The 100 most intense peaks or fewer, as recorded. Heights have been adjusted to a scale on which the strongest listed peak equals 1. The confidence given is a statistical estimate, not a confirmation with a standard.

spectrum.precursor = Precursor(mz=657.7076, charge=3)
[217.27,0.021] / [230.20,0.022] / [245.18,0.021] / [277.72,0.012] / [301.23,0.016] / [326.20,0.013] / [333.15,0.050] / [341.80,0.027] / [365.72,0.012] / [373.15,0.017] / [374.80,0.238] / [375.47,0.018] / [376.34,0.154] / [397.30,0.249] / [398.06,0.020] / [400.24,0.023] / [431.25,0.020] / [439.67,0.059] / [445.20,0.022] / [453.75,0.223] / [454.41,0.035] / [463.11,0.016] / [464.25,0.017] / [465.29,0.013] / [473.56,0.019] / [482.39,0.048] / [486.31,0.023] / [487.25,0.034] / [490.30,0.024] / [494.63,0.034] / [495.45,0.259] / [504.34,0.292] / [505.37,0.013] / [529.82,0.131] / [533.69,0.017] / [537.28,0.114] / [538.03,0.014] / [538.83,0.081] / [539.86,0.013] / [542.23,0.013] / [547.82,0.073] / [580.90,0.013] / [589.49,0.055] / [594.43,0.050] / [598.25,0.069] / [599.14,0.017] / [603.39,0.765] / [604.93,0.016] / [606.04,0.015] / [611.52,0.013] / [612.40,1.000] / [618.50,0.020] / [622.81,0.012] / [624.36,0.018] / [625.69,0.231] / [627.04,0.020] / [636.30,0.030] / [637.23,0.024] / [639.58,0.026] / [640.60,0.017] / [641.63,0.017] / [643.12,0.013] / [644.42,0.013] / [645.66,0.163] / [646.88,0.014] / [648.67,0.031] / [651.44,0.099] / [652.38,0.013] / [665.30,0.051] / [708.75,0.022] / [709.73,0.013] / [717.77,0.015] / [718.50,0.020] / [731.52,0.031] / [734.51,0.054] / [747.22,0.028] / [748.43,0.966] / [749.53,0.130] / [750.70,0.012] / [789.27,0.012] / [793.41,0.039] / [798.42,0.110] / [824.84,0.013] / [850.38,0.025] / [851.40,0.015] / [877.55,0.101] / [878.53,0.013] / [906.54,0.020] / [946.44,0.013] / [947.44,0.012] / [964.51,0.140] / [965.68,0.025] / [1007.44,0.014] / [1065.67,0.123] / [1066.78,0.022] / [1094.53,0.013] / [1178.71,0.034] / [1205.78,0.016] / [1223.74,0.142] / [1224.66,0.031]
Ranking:
  [+229.1629]-AVHQQLTSEPFQK[+229.1629] [secure, 99%]
Calculated mass: 1970.0991 Da
Error: +0.9 ppm
Bonds covered: 11 of 12
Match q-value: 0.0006
Source protein: Dynein heavy chain 17 (PAPYR_7802, A0ABQ8UEL3)
Residues: 268-280
Fragment ions:
ion	m/z
y4++	374.80
y1+	376.34
b5++	397.30
b2+	400.24
b6++	453.75
y2-H2O+	486.31
b7-H2O++	495.45
y2+	504.34
y2+ iso1	505.37
b3+	537.28
b8-H2O++	538.83
b8++	547.82
b9-H2O++	603.39
b9++	612.40
y3+	651.44
y3+ iso1	652.38
b4+	665.30
y4-NH3+	731.52
b11++	734.51
y4+	748.43
y4+ iso1	749.53
b5+	793.41
b12++	798.42
y5+	877.55
y5+ iso1	878.53
b6+	906.54
y6+	964.51
y6+ iso1	965.68
y7+	1065.67
y7+ iso1	1066.78
y8+	1178.71
b9+	1223.74
b9+ iso1	1224.66

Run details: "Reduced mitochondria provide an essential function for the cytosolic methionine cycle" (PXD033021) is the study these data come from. The sample derives from Paratrimastix pyriformis. Sample details: material: cells; tmt channels: differential centrifugation subcellular fractions (LOPIT). The digestion used trypsin. Setup: Orbitrap Fusion, CID. Fragment masses are of low resolution, good to about 0.5 m/z.